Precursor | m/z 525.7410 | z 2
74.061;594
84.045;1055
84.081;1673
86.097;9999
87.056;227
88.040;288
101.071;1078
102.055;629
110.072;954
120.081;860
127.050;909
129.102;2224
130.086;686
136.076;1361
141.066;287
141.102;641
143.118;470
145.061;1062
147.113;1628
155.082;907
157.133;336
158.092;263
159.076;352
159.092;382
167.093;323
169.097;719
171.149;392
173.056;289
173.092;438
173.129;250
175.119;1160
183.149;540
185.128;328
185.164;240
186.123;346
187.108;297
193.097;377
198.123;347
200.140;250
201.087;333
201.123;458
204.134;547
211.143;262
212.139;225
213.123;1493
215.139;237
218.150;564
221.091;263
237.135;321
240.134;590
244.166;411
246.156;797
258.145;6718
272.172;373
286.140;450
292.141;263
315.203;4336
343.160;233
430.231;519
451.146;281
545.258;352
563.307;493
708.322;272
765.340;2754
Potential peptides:
1. [Carbamidomethyl]-DIGYDDPAK, 75%
2. D[Carbamidomethyl]IGYDDPAK, 15%
Same sequence; the site is what is uncertain.
Peak labels (first sequence): 84.08 imm. K-NH3 | 86.10 imm. L/I | 88.04 imm. D | 129.10 y1-H2O | 130.09 y1-NH3 | 136.08 imm. Y | 141.10 internal-PA-CO | 145.06 a1 | 147.11 y1 | 169.10 internal-PA | 173.06 b1 | 193.10 internal-GY-CO | 200.14 y2-H2O | 201.12 y2-NH3 | 218.15 y2 | 221.09 internal-GY | 258.15 a2 | 286.14 b2 | 315.20 y3 | 343.16 b3 | 430.23 y4 | 451.15 internal-GYDD | 545.26 y5 | 708.32 y6 | 765.34 y7

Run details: organism=Phaeodactylum tricornutum. The sample: material: cells. Proteolysis: trypsin. The instrument used was Q Exactive Plus.